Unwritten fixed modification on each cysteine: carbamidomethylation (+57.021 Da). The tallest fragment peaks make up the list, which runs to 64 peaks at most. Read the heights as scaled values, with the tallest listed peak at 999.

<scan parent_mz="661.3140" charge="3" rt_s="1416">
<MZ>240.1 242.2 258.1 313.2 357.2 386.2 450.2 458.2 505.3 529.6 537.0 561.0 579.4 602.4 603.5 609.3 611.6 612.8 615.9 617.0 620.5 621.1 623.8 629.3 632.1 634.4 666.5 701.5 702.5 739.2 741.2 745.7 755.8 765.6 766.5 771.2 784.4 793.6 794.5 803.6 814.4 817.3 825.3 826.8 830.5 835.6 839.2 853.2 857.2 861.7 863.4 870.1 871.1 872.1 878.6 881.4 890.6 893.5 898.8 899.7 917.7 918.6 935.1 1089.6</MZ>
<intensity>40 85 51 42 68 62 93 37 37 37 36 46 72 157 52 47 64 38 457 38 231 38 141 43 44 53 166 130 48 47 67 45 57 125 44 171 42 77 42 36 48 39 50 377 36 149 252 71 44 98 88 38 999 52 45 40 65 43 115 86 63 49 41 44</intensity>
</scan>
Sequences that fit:
1) LKAEGSDLCDKVSEM[Oxidation]QR, 0.99
Mods: oxidation on M15
Matched intensity: 44%
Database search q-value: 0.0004
Order not shown by the fragments: G5-D7, L8-D10, M15-R17
What each peak is: {"242.2": "b2+", "313.2": "b3+", "450.2": "y3+", "579.4": "y4+", "623.8": "y16+++", "666.5": "y5+", "701.5": "b7+", "765.6": "y6+", "766.5": "y6+ M+1", "771.2": "y13++", "826.8": "y14-H2O++", "835.6": "y14++", "871.1": "y15++", "893.5": "y7+", "935.1": "y16++", "1089.6": "b10+"}

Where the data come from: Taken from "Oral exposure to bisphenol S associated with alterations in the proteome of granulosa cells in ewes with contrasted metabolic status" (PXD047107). The sample originates from Ovis aries. Sample details: strain: Ile-de-France; material: granulosa cells from preovulatory follicles; fraction: gel band 1. Proteolytic enzyme: trypsin. The mass spectrometer used for acquisition was LTQ Orbitrap Velos. Fragments were measured at unit resolution, so match them within 0.5 m/z.